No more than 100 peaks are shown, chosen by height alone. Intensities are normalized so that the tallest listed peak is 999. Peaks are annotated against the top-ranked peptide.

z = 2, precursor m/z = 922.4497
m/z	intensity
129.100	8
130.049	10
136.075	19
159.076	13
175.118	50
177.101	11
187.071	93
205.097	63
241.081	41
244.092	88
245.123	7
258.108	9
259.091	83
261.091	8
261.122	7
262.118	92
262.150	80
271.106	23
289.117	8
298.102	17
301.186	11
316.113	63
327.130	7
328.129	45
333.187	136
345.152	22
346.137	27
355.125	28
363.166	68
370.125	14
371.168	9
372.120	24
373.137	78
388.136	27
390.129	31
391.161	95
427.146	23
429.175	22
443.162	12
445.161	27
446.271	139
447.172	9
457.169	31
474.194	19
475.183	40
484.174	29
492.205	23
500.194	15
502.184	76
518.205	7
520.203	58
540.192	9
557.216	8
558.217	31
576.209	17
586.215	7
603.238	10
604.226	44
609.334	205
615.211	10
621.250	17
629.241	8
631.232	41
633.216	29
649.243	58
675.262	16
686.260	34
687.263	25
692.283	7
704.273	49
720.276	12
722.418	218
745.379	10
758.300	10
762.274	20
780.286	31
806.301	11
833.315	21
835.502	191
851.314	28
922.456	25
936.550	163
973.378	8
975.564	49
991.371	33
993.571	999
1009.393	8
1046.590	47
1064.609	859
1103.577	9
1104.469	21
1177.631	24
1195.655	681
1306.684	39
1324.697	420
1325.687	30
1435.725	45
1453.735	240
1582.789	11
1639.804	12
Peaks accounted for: 136.075 immonium Y | 159.076 int(GT) | 175.118 y1 | 177.101 a2 | 187.071 int(GE) | 205.097 b2 | 241.081 int(EE-H2O) | 244.092 int(GGE) | 245.123 y2-NH3 | 259.091 int(EE) | 261.091 int(EM) | 262.118 b3 | 262.150 y2 | 298.102 int(GEE-H2O) | 316.113 int(GEE) | 333.187 y3 | 363.166 a4 | 370.125 int(EEE-H2O) | 373.137 int(GGEE) | 388.136 int(EEE) | 391.161 b4 | 446.271 y4 | 492.205 a5 | 520.203 b5 | 609.334 y5 | 621.250 a6 | 631.232 b6-H2O | 649.243 b6 | 722.418 y6 | 762.274 b7-H2O | 780.286 b7 | 833.315 b8-H2O | 835.502 y7 | 851.314 b8 | 936.550 y8 | 975.564 y9-H2O | 991.371 b10-H2O | 993.571 y9 | 1009.393 b10 | 1046.590 y10-H2O | 1064.609 y10 | 1104.469 b11-H2O | 1177.631 y11-H2O | 1195.655 y11 | 1306.684 y12-H2O | 1324.697 y12 | 1435.725 y13-H2O | 1453.735 y13 | 1582.789 y14 | 1639.804 y15
Proposed sequence: FGGEEEMAGTILYLASR (almost certain)
Chemical formula: C81H126N20O27S
Precursor error: +1.4 ppm
Explained intensity: 85%
Protein match: Uncharacterized protein (SMACR_09397, A0A8S8ZFY6)
Measured neutral mass: 1842.885 Da

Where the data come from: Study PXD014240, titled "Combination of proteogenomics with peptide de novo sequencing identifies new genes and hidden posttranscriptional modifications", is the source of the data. The origin of the sample is Sordaria macrospora. The sample: strain: R19027 (wild type); genotype: wild type; genome: PRJNA391581; material: mycelium; time: 7 days; medium: BMM liquid medium; method: trypsin digestion, pH 8. Protein digestion was performed with trypsin.